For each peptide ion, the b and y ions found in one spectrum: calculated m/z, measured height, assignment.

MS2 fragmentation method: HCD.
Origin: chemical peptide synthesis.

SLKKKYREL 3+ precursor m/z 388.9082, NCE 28
836.499 (int. 42) (y6)
708.404 (int. 57) (y5)
580.309 (int. 65) (y4)
539.343 (int. 22) (y8++)
482.801 (int. 100) (y7++)
418.753 (int. 28) (y6++)
417.246 (int. 20) (y3)
354.706 (int. 5) (y5++)
293.208 (int. 6) (b5++)
201.123 (int. 13) (b2)
132.102 (int. 12) (y1)

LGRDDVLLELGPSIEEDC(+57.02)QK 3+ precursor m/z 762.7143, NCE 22
1275.589 (int. 7) (y11)
1181.652 (int. 41) (b11)
1162.505 (int. 54) (y10)
1124.631 (int. 23) (b10)
1105.483 (int. 71) (y9)
1011.547 (int. 43) (b9)
1008.430 (int. 5) (y8)
921.398 (int. 7) (y7)
882.504 (int. 12) (b8)
868.957 (int. 2) (b16++)
808.314 (int. 29) (y6)
804.436 (int. 6) (b15++)
769.420 (int. 13) (b7)
759.361 (int. 2) (y13++)
702.819 (int. 6) (y12++)
683.372 (int. 7) (b13++)
679.272 (int. 9) (y5)
656.336 (int. 2) (b6)
638.298 (int. 21) (y11++)
591.330 (int. 38) (b11++)
581.756 (int. 50) (y10++)
562.819 (int. 23) (b10++)
553.245 (int. 100) (y9++)
550.229 (int. 5) (y4)
506.277 (int. 50) (b9++)
441.756 (int. 6) (b8++)
435.202 (int. 3) (y3)
385.214 (int. 2) (b7++)
147.113 (int. 3) (y1)

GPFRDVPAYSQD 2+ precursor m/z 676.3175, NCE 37
1197.553 (int. 1) (y10)
1090.532 (int. 13) (b10)
1050.485 (int. 1) (y9)
1003.500 (int. 40) (b9)
840.436 (int. 100) (b8)
769.399 (int. 8) (b7)
680.289 (int. 10) (y6)
672.346 (int. 57) (b6)
573.278 (int. 92) (b5)
545.769 (int. 2) (b10++)
512.199 (int. 3) (y4)
458.251 (int. 15) (b4)
420.722 (int. 11) (b8++)
385.203 (int. 17) (b7++)
349.135 (int. 21) (y3)
336.677 (int. 4) (b6++)
302.150 (int. 4) (b3)
262.103 (int. 37) (y2)
155.081 (int. 7) (b2)
134.045 (int. 19) (y1)

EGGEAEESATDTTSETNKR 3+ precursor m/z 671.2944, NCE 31
1439.661 (int. 2) (y13)
1310.618 (int. 9) (y12)
1223.586 (int. 10) (y11)
1152.549 (int. 34) (y10)
1051.501 (int. 33) (y9)
941.917 (int. 11) (y18++)
936.474 (int. 32) (y8)
913.406 (int. 13) (y17++)
884.895 (int. 7) (y16++)
835.427 (int. 30) (y7)
820.374 (int. 90) (y15++)
784.855 (int. 89) (y14++)
734.379 (int. 34) (y6)
720.334 (int. 100) (y13++)
655.813 (int. 93) (y12++)
647.347 (int. 14) (y5)
612.297 (int. 34) (y11++)
576.778 (int. 35) (y10++)
573.215 (int. 2) (b6)
526.254 (int. 13) (y9++)
518.305 (int. 15) (y4)
468.741 (int. 15) (y8++)
444.173 (int. 5) (b5)
418.217 (int. 3) (y7++)
417.257 (int. 5) (y3)
373.135 (int. 6) (b4)
367.693 (int. 2) (y6++)
303.214 (int. 3) (y2)
244.093 (int. 19) (b3)
187.071 (int. 73) (b2)
175.119 (int. 11) (y1)

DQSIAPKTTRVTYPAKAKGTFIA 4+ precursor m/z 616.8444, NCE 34
1011.081 (int. 7) (y19++)
1003.594 (int. 3) (y10)
975.562 (int. 7) (y18++)
927.036 (int. 2) (y17++)
906.541 (int. 1) (y9)
862.988 (int. 3) (y16++)
835.504 (int. 2) (y8)
815.433 (int. 2) (b15++)
812.464 (int. 1) (y15++)
792.441 (int. 4) (b22+++)
761.941 (int. 3) (y14++)
754.746 (int. 13) (b21+++)
741.095 (int. 15) (y21+++)
712.084 (int. 8) (y20+++)
707.409 (int. 4) (y7)
705.723 (int. 3) (b20+++)
674.390 (int. 19) (y19+++)
650.711 (int. 13) (y18+++)
649.857 (int. 2) (b12++)
636.372 (int. 6) (y6)
618.360 (int. 4) (y17+++)
583.832 (int. 5) (y11++)
549.799 (int. 2) (b10++)
515.246 (int. 3) (b5)
508.277 (int. 1) (y5)
502.300 (int. 6) (y10++)
423.240 (int. 1) (y12+++)
418.255 (int. 1) (y8++)
350.207 (int. 1) (y3)
331.125 (int. 34) (b3)
244.093 (int. 100) (b2)
203.139 (int. 25) (y2)

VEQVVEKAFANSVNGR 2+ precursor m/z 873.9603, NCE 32
1518.802 (int. 3) (y14)
1390.744 (int. 11) (y13)
1291.675 (int. 45) (y12)
1192.607 (int. 54) (y11)
1063.564 (int. 42) (y10)
1030.557 (int. 2) (b9)
935.469 (int. 69) (y9)
883.488 (int. 10) (b8)
864.432 (int. 42) (y8)
824.426 (int. 6) (y15++)
812.451 (int. 2) (b7)
759.905 (int. 8) (y14++)
717.364 (int. 25) (y7)
695.875 (int. 7) (y13++)
684.356 (int. 5) (b6)
646.341 (int. 20) (y12++)
646.327 (int. 20) (y6)
596.807 (int. 3) (y11++)
555.314 (int. 9) (b5)
532.286 (int. 13) (y10++)
532.284 (int. 13) (y5)
456.245 (int. 43) (b4)
445.252 (int. 2) (y4)
357.177 (int. 100) (b3)
346.183 (int. 6) (y3)
232.140 (int. 12) (y2)
229.118 (int. 24) (b2)
175.119 (int. 7) (y1)

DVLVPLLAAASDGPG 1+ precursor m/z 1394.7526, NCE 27
1222.668 (int. 12) (b13)
1050.619 (int. 17) (b11)
968.505 (int. 100) (y11)
963.587 (int. 35) (b10)
892.550 (int. 51) (b9)
821.513 (int. 45) (b8)
750.476 (int. 34) (b7)
645.284 (int. 10) (y8)
574.247 (int. 20) (y7)
503.210 (int. 14) (y6)
432.173 (int. 10) (y5)
427.255 (int. 23) (b4)
328.187 (int. 32) (b3)
230.114 (int. 7) (y3)

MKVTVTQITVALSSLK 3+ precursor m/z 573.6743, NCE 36
931.582 (int. 23) (y9)
818.498 (int. 83) (y8)
788.433 (int. 32) (b7)
717.451 (int. 63) (y7)
618.382 (int. 100) (y6)
559.327 (int. 19) (b5)
547.345 (int. 37) (y5)
460.259 (int. 6) (b4)
434.261 (int. 38) (y4)
359.211 (int. 10) (b3)
347.229 (int. 18) (y3)
260.197 (int. 22) (y2)
260.143 (int. 7) (b2)
147.113 (int. 32) (y1)

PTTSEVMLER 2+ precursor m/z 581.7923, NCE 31
1065.525 (int. 63) (y9)
964.477 (int. 100) (y8)
863.429 (int. 49) (y7)
776.397 (int. 23) (y6)
647.354 (int. 27) (y5)
615.298 (int. 2) (b6)
548.286 (int. 22) (y4)
516.230 (int. 4) (b5)
417.246 (int. 6) (y3)
387.187 (int. 1) (b4)
304.162 (int. 5) (y2)
300.155 (int. 4) (b3)
199.108 (int. 29) (b2)
175.119 (int. 13) (y1)

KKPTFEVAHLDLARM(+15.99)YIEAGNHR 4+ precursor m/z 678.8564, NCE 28
991.505 (int. 3) (y17++)
941.971 (int. 8) (y16++)
906.452 (int. 7) (y15++)
862.108 (int. 13) (y22+++)
837.923 (int. 8) (y14++)
819.409 (int. 100) (y21+++)
787.059 (int. 2) (y20+++)
781.381 (int. 14) (y13++)
753.376 (int. 8) (y19+++)
723.867 (int. 6) (y12++)
704.353 (int. 3) (y18+++)
683.322 (int. 4) (y6)
661.339 (int. 3) (y17+++)
628.316 (int. 3) (y16+++)
604.637 (int. 3) (y15+++)
554.279 (int. 3) (y5)
519.790 (int. 4) (b9++)
257.197 (int. 16) (b2)
175.119 (int. 12) (y1)
129.102 (int. 47) (b2++)